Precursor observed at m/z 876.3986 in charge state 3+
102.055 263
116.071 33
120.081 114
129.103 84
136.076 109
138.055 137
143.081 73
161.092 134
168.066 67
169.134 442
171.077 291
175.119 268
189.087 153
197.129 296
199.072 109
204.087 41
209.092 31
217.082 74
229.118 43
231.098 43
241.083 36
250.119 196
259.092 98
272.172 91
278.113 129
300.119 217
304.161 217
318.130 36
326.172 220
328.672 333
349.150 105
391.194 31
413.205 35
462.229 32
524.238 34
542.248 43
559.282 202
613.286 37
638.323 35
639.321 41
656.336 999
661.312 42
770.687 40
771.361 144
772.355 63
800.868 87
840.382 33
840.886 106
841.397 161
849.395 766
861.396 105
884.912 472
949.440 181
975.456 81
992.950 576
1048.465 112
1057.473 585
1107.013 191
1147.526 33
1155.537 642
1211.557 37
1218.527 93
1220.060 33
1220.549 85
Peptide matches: {"TSEPVESEAPPREPMEAEEVEER": "99%"}
PTMs: none
Formula: C108H171N29O45S
Calculated monoisotopic mass: 2626.1705 Da
Bonds covered: 15 of 22
Source protein: Large proline-rich protein BAG6 (BAG6, P46379)
Location: 220-242
What each peak is: y1 +R 175.12, y2 +E 304.16, y5 +EVE 661.31, y7 +AE 861.40, y10 +PME 1218.53, y13(2+) +PRE 800.87, y14(2+) +P 849.40, y15(2+) +A 884.91, y16(2+) +E 949.44, y17(2+) +S 992.95, y18(2+) +E 1057.47, y19(2+) +V 1107.01, y20(2+) +P 1155.54, y20(3+) 770.69, y21(2+) +E 1220.06, b2 +TS 189.09, b3 +E 318.13, b19(2+) 1048.47, y6-H2O 772.36, y14-H2O(2+) 840.38, y14-NH3(2+) 840.89, b2-H2O 171.08, b3-H2O 300.12, a2 161.09, internal PV-CO 169.13, internal PV 197.13, internal SE-H2O 199.07, internal SE 217.08, internal VE 229.12, internal EE-CO 231.10, internal EE-H2O 241.08, internal EE 259.09, internal EPV 326.17, internal SEPV 413.21, internal PVESE 542.25, internal PVESEA 613.29, immonium E 102.06

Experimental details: The analysed material came from Homo sapiens. Recorded for this sample: material: kidney tissue; method: LC-MS/MS, Q Exactive HF. Precursor fragmentation: HCD.